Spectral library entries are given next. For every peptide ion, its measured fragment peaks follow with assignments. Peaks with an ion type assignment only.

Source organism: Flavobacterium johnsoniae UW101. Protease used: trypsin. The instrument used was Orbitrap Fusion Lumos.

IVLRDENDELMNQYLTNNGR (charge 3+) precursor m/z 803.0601
175.119 48 y1
185.164 58 a2
213.159 89 b2
232.140 60 y2
243.109 113 int(NQ)
460.225 181 y4
561.274 565 y5
674.357 500 y6
785.880 124 b13^2
837.420 516 y7
858.903 73 b14-NH3^2
948.459 57 y8-NH3
955.482 307 b8
965.482 127 y8
1056.531 73 a9
1062.495 176 y9-NH3
1079.521 315 y9
1084.525 999 b9
1169.615 105 a10
1193.538 114 y10-NH3
1197.608 680 b10
1210.562 178 y10
1300.651 84 a11
1328.650 245 b11
1442.691 105 b12
Assignment confidence: confident

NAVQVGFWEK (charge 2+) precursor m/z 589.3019
120.080 197 Imm-F
129.102 138 y1-H2O
130.086 65 y1-NH3
147.112 152 y1
158.092 999 a2
159.091 166 Imm-W
186.087 828 b2
228.134 241 int(VQ)
258.144 128 y2-H2O
267.146 106 b3-H2O
268.129 169 b3-NH3
276.155 198 y2
285.155 770 b3
413.214 118 b4
462.235 280 y3
609.301 132 y4
666.323 688 y5
765.392 488 y6
875.437 219 y7-H2O
876.427 659 y7-NH3
893.450 490 y7
992.516 398 y8
Assignment confidence: confident

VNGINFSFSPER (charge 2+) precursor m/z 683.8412
120.080 343 Imm-F
171.113 66 int(GI)
175.119 216 y1
197.092 77 b2-NH3
214.118 175 b2
253.130 86 b3-H2O
271.140 420 b3
285.155 79 int(NGI)
384.187 119 y3-NH3
401.216 141 y3
488.246 193 y4
635.313 224 y5
722.348 522 y6
869.414 358 y7
966.429 126 y8-NH3
983.459 999 y8
1096.533 87 y9
1153.561 374 y10
Assignment confidence: confident

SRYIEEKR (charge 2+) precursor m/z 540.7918
136.075 59 Imm-Y
175.118 999 y1
227.113 347 b2-NH3
244.139 198 b2
303.213 991 y2
390.176 134 b3-NH3
432.256 160 y3
532.279 636 prec-NH3^2
561.297 116 y4
621.333 77 a5
649.328 296 b5
674.380 169 y5
750.374 382 a6
778.369 959 b6
837.442 498 y6
906.464 771 b7
Assignment confidence: confident

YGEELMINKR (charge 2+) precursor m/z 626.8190
136.075 714 Imm-Y
158.091 27 y1-NH3
159.076 46 int(GE-CO)
175.118 178 y1
187.071 89 int(GE)
193.096 129 a2
221.091 368 b2
241.081 39 int(EE-H2O)
243.132 42 int(EL)
243.145 41 int(NK)
245.129 40 int(LM)
259.092 102 int(EE)
303.213 65 y2
316.113 194 int(GEE)
322.139 66 a3
350.133 223 b3
374.172 31 int(ELM)
387.736 47 y6^2
400.230 38 y3-NH3
417.255 272 y3
429.196 46 int(GEEL)
443.251 82 y7-H2O^2
451.181 58 a4
452.256 98 y7^2
461.166 38 b4-H2O
479.176 175 b4
507.773 143 y8-H2O^2
513.310 33 y4-NH3
516.778 121 y8^2
530.339 446 y4
545.289 333 y9^2
564.266 63 a5
592.261 42 b5
617.816 88 prec-H2O^2
618.305 73 prec-NH3^2
644.352 58 y5-NH3
661.380 999 y5
723.298 37 b6
774.463 761 y6
885.494 45 y7-H2O
886.477 48 y7-NH3
903.506 588 y7
1014.542 50 y8-H2O
1032.547 281 y8
1071.562 41 y9-H2O
1089.568 452 y9
Assignment confidence: confident